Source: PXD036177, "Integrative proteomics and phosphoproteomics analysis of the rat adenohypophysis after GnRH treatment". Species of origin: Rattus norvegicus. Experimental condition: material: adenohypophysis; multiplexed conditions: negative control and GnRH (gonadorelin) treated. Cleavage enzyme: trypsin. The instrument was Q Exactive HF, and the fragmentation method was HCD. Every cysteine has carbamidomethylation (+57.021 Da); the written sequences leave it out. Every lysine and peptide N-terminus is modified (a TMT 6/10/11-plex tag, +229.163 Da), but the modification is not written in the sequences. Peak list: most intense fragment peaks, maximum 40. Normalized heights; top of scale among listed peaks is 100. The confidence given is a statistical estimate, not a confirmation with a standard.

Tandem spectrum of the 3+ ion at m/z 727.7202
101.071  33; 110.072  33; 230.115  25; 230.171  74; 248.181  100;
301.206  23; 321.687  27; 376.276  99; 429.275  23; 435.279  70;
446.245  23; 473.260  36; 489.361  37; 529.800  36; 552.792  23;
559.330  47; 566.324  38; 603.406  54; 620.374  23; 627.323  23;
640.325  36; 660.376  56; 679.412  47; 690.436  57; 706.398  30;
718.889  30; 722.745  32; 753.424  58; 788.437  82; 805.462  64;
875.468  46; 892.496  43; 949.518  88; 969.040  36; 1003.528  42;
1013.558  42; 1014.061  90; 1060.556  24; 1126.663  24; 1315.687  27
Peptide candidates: {"SELTQSQTQGSN(+0.98)SNLK": 0.99}
Molecular formula: C84[13C]8H155N23[15N]2O35; Mass error: +2.8 ppm; Share of listed intensity explained: 50%; Bonds covered: 13 of 15; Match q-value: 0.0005; Residues the ladder does not order: S1-E2, T8-Q9
Fragment assignments:
101.071  33 immonium Q; 110.072  33 n/a; 230.115  25 int. TQ; 230.171  74 cleaved tag; 248.181  100 n/a;
301.206  23 n/a; 321.687  27 n/a; 376.276  99 y1; 429.275  23 n/a; 435.279  70 n/a;
446.245  23 b2; 473.260  36 n/a; 489.361  37 y2; 529.800  36 n/a; 552.792  23 n/a;
559.330  47 b3; 566.324  38 n/a; 603.406  54 y3; 620.374  23 n/a; 627.323  23 n/a;
640.325  36 n/a; 660.376  56 b4; 679.412  47 n/a; 690.436  57 y4; 706.398  30 n/a;
718.889  30 n/a; 722.745  32 n/a; 753.424  58 n/a; 788.437  82 b5; 805.462  64 y5;
875.468  46 b6; 892.496  43 y6; 949.518  88 y7; 969.040  36 n/a; 1003.528  42 b7;
1013.558  42 n/a; 1014.061  90 n/a; 1060.556  24 y8-NH3; 1126.663  24 n/a; 1315.687  27 n/a